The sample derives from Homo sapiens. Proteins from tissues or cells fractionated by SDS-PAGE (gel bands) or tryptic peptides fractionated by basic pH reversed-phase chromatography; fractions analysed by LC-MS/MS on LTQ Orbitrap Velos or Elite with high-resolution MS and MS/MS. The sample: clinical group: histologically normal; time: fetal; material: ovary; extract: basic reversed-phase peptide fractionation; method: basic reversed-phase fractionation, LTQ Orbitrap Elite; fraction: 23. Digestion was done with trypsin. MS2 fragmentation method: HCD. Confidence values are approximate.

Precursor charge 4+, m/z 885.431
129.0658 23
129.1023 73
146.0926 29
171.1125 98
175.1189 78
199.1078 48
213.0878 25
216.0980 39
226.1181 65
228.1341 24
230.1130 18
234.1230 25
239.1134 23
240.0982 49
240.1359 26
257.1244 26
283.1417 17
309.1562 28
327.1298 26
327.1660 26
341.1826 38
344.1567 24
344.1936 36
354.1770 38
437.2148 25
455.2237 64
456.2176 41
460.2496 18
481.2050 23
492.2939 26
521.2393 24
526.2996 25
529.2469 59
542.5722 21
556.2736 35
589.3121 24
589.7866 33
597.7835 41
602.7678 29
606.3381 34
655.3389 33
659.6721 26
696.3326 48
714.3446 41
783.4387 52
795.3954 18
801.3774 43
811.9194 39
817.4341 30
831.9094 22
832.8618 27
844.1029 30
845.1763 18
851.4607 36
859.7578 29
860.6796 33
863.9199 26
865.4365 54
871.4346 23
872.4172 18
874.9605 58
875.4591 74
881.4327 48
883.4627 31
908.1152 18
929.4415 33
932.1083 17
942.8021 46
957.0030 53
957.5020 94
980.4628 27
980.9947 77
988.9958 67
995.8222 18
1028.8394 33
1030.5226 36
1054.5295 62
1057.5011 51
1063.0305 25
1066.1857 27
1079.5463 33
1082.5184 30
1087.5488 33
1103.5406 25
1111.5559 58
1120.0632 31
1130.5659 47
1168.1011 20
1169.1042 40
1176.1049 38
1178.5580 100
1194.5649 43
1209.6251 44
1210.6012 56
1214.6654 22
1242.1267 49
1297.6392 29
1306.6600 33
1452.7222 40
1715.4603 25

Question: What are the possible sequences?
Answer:
* TPQQTSASQQM(+15.99)LNFPDKGKEKPTDMQNFGLR 0.90
* PTQQTSASQQM(+15.99)LNFPDKGKEKPTDMQNFGLR 0.05

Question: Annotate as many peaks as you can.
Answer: a2 (171.1125), y1 (175.1189), b2 (199.1078), b3-H2O (309.1562), b3 (327.1660), int PDK (341.1826), int SQQ (344.1567), int PQQ (354.1770), b4-H2O (437.2148), b4 (455.2237), y4 (492.2939), int PDKGK (526.2996), b5 (556.2736), y5-NH3 (589.3121), y10++ (589.7866), y5 (606.3381), int PDKGKE (655.3389), b7-H2O (696.3326), b7 (714.3446), b8 (801.3774), y7 (865.4365), y15++ (874.9605), y15++ isotope (875.4591), b9 (929.4415), y8 (980.4628), y17++ (980.9947), y27+++ (1028.8394), y18++ (1054.5295), b10 (1057.5011), y19++ (1111.5559), y20++ (1168.1011), y10 (1178.5580), y11 (1306.6600)

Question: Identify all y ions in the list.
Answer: y1, y4, y5, y7, y8, y10, y11, y15, y17, y18, y19, y20 and y27.

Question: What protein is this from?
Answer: SWI/SNF complex subunit SMARCC2 (SMARCC2, Q8TAQ2), residues 548 to 578.